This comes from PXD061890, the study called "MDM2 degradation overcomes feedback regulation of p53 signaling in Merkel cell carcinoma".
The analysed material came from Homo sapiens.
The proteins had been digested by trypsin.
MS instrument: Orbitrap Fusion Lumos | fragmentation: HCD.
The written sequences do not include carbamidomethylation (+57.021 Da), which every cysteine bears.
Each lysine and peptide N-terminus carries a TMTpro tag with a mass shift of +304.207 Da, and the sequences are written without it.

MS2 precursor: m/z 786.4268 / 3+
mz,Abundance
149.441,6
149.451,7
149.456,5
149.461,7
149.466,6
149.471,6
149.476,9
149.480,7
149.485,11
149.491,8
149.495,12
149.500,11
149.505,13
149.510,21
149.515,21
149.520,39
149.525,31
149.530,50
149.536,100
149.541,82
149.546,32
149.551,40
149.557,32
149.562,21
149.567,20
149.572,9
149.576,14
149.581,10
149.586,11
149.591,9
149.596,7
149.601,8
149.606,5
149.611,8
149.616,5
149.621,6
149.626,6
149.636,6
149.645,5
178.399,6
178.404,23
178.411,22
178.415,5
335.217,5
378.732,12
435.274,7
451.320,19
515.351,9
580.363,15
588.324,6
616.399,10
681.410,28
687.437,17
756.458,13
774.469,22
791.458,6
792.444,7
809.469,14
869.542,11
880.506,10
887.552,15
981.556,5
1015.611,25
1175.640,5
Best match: PLTASLQCNSTAQTEK [0.99]
Elemental formula: C87[13C]14H171N23[15N]4O34S
Precursor mass error: +1.4 ppm
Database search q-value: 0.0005
Taxon: Homo sapiens
Interpreted peaks: 451.32 [y1]; 580.36 [y2]; 681.41 [y3]; 809.47 [y4]; 880.51 [y5]; 981.56 [y6]; 515.35 [b2]; 616.40 [b3]; 687.44 [b4]; 774.47 [b5]; 887.55 [b6]; 1015.61 [b7]; 1175.64 [b8]; 791.46 [y4-H2O]; 792.44 [y4-NH3]; 756.46 [b5-H2O]; 869.54 [b6-H2O]